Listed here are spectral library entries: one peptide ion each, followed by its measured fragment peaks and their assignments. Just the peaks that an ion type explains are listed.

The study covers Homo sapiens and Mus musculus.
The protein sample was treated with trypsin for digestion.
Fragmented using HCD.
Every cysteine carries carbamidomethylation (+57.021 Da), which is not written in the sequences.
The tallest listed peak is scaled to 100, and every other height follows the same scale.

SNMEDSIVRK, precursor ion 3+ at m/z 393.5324
129.102,28 (y(1)-H2O); 130.086,20 (y(1)-NH3); 147.113,28 (y(1))
174.088,16 (a(2)); 185.056,26 (b(2)-NH3); 202.082,51 (b(2))
233.095,44 (internal ME-CO); 261.089,16 (internal ME); 301.698,20 (y(5)²⁺)
303.213,23 (y(2)); 359.217,30 (y(6)²⁺); 376.114,16 (internal MED)
402.281,81 (y(3)); 414.734,25 (y(7)-H2O²⁺); 445.136,17 (b(4)-NH3)
489.257,36 (y(8)²⁺); 515.366,17 (y(4)); 537.767,38 (y(9)-NH3²⁺)
602.400,49 (y(5)); 717.424,100 (y(6)); 828.451,19 (y(7)-H2O)
846.469,70 (y(7))
P(correct): 99%

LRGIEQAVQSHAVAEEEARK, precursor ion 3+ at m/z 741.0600
110.071,48 (imm(H)); 129.102,14 (y(1)-H2O); 147.113,8 (y(1))
209.103,6 (internal HA); 374.250,25 (y(3)); 384.720,11 (b(7)²⁺)
498.284,6 (b(9)²⁺); 541.799,12 (b(10)²⁺); 569.343,7 (b(5))
570.291,27 (y(10)²⁺); 601.325,34 (b(11)-H2O²⁺); 610.330,62 (b(11)²⁺)
613.815,16 (y(11)²⁺); 632.335,20 (y(5)); 645.849,100 (b(12)²⁺)
677.838,14 (y(12)²⁺); 695.384,59 (b(13)²⁺); 697.397,9 (b(6))
727.373,11 (y(13)²⁺); 730.901,27 (b(14)²⁺); 735.060,44 (prec-H2O³⁺)
735.389,80 (prec-NH3³⁺); 761.376,28 (y(6)); 768.432,32 (b(7))
795.424,11 (b(15)²⁺); 832.416,75 (y(7)); 859.942,11 (b(16)²⁺)
867.506,35 (b(8)); 924.469,25 (b(17)²⁺); 931.485,92 (y(8))
976.496,16 (y(18)²⁺); 995.565,37 (b(9)); 1002.522,87 (y(9))
1054.595,6 (a(10)); 1064.589,12 (b(10)-H2O); 1082.593,52 (b(10))
1139.572,17 (y(10)); 1226.604,24 (y(11)); 1354.674,18 (y(12))
P(correct): 99%

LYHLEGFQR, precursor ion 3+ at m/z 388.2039
110.071,93 (imm(H)); 112.087,8 (imm(R-NH3)); 120.081,90 (imm(F))
136.075,100 (imm(Y)); 175.119,43 (y(1)); 215.139,23 (internal LE-CO)
223.155,14 (internal HL-CO); 243.135,11 (internal LE); 249.160,7 (a(2))
251.150,16 (internal HL); 273.134,25 (internal YH-CO); 286.150,15 (y(2)-NH3)
301.129,74 (internal YH); 303.177,27 (y(2)); 380.194,7 (internal HLE)
414.212,36 (b(3)); 434.727,8 (y(7)-H2O²⁺); 443.729,46 (y(7)²⁺)
450.243,11 (y(3)); 507.266,57 (y(4)); 516.255,10 (y(8)-H2O²⁺)
525.261,21 (y(8)²⁺); 618.300,11 (y(5)-H2O); 636.309,48 (y(5))
749.393,97 (y(6))
P(correct): 99%